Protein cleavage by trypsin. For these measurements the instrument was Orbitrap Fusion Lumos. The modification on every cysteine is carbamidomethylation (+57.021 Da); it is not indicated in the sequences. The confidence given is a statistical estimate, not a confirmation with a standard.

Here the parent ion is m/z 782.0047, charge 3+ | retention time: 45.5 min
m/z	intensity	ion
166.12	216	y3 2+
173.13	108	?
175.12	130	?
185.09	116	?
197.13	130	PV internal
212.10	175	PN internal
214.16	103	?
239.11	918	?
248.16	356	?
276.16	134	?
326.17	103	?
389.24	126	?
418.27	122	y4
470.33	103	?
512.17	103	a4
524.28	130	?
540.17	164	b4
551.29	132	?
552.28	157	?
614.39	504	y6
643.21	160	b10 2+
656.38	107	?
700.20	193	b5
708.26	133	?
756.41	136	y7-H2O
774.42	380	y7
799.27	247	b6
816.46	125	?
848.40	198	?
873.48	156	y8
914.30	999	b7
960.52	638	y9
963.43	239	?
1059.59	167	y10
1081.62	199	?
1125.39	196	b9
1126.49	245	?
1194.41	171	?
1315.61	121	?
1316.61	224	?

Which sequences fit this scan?
[Gln->pyro-Glu]-QCMHCVDPNCVSVCPVSALK
Posterior probability: 0.99
Alternatives: none found

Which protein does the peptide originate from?
Hydrogenase-2 operon protein HybA (hybA, P0AAJ9), residues 111 to 130.

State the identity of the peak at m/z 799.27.
The signal at m/z 799.27 is annotated b6: the first 6 residues (QCMHCV), charge 1+.